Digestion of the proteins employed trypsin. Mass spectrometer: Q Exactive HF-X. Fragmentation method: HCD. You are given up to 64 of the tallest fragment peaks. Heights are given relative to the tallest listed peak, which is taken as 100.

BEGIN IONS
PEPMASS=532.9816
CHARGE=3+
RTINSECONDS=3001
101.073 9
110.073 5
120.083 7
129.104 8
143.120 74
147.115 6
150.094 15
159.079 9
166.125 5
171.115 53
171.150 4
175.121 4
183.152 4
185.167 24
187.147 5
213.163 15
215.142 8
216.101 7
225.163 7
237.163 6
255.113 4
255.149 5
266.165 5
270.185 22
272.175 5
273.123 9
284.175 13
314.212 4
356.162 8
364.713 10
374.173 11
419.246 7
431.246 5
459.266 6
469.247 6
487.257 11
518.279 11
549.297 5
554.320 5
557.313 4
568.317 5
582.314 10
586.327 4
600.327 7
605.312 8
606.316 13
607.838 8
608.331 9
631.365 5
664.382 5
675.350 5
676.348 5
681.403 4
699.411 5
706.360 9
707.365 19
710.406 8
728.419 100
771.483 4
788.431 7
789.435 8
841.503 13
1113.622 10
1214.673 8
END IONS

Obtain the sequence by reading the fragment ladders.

Precursor at m/z 532.9816 and 3+, hence neutral mass 1595.923 Da.

The y series goes from the C-terminus, and its starting value is water plus a proton (19.018):
y1 147.115: +128.097 = K
y2 284.175: +137.060 = H
y3 431.246: +147.071 = F
y4 518.279: +87.033 = S
y5 631.365: +113.086 = L/I
y6 728.419: +97.054 = P
y7 841.503: +113.084 = L/I
y(n) 1113.622: +272.119 = a gap of unknown composition
y(n) 1214.673: +101.051 = T
Gap between the last y ion and the whole peptide (MH+): 382.26 = a gap of unknown composition

We read the b series from the N-terminus, starting from a proton (1.007):
b2 171.115: +170.108 = a gap consistent with A + V, or G + L/I
b3 270.185: +99.070 = V

Between the cleavages of b 270.185 and y 1214.673, by the precursor mass: 113.08 = L/I

The steps fix [gap 170.108]VLT[gap 272.119]LPLSFHK, where a mass stands for residues that they leave open. Any L could be I.

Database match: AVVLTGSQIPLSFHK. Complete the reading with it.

- AV: calculated 170.106, observed 170.108
- GSQ: calculated 272.112, observed 272.119
Peptide mass: 1595.904 Da (calculated).

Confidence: firm
Fragment annotation: 728.419 y6; 143.120 a2; 171.115 b2; 185.167 internal VL-CO; 270.185 b3; 213.163 internal VL; 284.175 y2; 841.503 y7; 518.279 y4; 374.173 internal TGSQ; 582.314 internal PLSFH; 1113.622 y10; 364.713 y6 2+; 273.123 internal GSQ; 159.079 internal TG; 101.073 imm Q; 607.838 y11 2+; 129.104 y1-H2O; 710.406 y6-H2O; 1214.673 y11; 215.142 internal LT; 120.083 imm F; 216.101 internal SQ; 147.115 y1; 664.382 y12 2+; 266.165 y2-H2O; 431.246 y3; 187.147 internal LT-CO; 631.365 y5; 110.073 imm H; 557.313 y10 2+; 255.113 internal GSQ-H2O; 314.212 internal VLT